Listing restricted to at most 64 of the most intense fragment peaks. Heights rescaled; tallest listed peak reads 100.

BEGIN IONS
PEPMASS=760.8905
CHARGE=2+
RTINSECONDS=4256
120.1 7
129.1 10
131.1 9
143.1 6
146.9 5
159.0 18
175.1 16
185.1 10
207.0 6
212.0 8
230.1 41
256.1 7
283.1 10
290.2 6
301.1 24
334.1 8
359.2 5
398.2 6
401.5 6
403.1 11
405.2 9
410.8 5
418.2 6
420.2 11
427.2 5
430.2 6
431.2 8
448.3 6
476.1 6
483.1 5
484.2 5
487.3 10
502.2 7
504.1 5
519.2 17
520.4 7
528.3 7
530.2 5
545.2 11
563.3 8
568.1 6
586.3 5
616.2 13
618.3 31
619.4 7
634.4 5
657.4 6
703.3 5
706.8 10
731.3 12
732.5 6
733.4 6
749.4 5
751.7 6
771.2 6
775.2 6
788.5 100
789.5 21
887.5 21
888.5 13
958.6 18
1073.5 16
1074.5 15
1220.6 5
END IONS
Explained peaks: 175.1 y1 +R | 290.2 y2 +D | 418.2 y3 +Q | 519.2 y4 +T | 618.3 y5 +V | 731.3 y6 +I | 788.5 y7 +G | 887.5 y8 +V | 958.6 y9 +A | 1073.5 y10 +D | 1220.6 y11 +F | 159.0 b2 +SA | 230.1 b3 +A | 301.1 b4 +A | 448.3 b5 +F | 563.3 b6 +D | 733.4 b8 +AV | 502.2 y4-NH3 | 212.0 b3-H2O | 283.1 b4-H2O | 430.2 b5-H2O | 431.2 b5-NH3 | 545.2 b6-H2O | 616.2 b7-H2O | 131.1 a2 | 420.2 a5 | 120.1 imm F | 520.4 y4 isotope | 619.4 y5 isotope | 732.5 y6 isotope | 789.5 y7 isotope | 888.5 y8 isotope
Suggested sequence: SAAAFDAVGIVTQDR
Confidence: confident, 99%
Calculated monoisotopic mass: 1519.7631 Da
Observed mass: 1519.766 Da
Stretches of unproven order: S1-A2

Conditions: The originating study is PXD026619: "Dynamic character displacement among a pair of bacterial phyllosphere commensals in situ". Species listed for the study: Rhizobium sp. Leaf68 and Sphingomonas sp. Leaf257. The protease here was trypsin. The instrument in this experiment was Orbitrap Fusion; ions were fragmented by HCD. Fragment tolerance: 0.5 m/z.